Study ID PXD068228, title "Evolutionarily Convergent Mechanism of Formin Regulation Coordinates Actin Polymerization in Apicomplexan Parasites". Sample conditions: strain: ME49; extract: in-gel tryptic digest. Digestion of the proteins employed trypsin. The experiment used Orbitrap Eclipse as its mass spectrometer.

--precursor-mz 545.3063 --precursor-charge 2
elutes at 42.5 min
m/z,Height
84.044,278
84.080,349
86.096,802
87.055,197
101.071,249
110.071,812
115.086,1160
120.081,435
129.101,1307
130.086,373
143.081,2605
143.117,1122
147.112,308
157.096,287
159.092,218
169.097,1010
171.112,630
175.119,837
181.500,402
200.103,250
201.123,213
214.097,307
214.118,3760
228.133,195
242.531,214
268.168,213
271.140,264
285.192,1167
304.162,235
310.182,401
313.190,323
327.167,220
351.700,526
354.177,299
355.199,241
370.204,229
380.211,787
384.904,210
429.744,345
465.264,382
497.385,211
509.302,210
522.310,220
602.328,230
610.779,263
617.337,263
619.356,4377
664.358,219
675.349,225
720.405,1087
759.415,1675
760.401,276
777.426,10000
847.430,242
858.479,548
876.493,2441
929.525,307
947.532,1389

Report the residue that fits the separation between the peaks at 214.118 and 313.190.
The separation is 99.072, consistent with valine (V) at residue mass 99.068.

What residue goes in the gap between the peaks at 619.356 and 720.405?
The interval measures 101.049 and matches threonine (T), residue mass 101.048.

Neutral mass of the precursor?
By the relation M = (m/z − 1.00728) × 2, M is 1088.598 Da.

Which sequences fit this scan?
- AAAVGTPVFTR | 99%

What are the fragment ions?
y1 +R at 175.12, y5 at 619.36, y5++ at 310.18, y6 +T at 720.41, y7 +G at 777.43, y8 +V at 876.49, y9 +A at 947.53, b2 +AA at 143.08, b3 +A at 214.12, b4 +V at 313.19, b5 +G at 370.20, y5-NH3 at 602.33, y6-H2O++ at 351.70, y7-H2O at 759.42, y7-NH3 at 760.40, y7-H2O++ at 380.21, y8-H2O at 858.48, y8-H2O++ at 429.74, y9-H2O at 929.53, y9-H2O++ at 465.26, a2 at 115.09, a4 at 285.19, int. VG-CO at 129.10, int. AV-CO at 143.12, int. VG at 157.10, int. AV at 171.11, int. AVG at 228.13, int. VGTP at 355.20, imm(F) at 120.08

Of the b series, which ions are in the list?
b2, b3, b4 and b5.

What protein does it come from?
Casein kinase II subunit beta (TGME49_272400, A0A125YJS8), residues 60 to 70.

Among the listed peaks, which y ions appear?
y1, y5, y6, y7, y8 and y9.

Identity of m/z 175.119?
The ion y1 gives the peak at m/z 175.119; it corresponds to the last residue (R), charge 1+.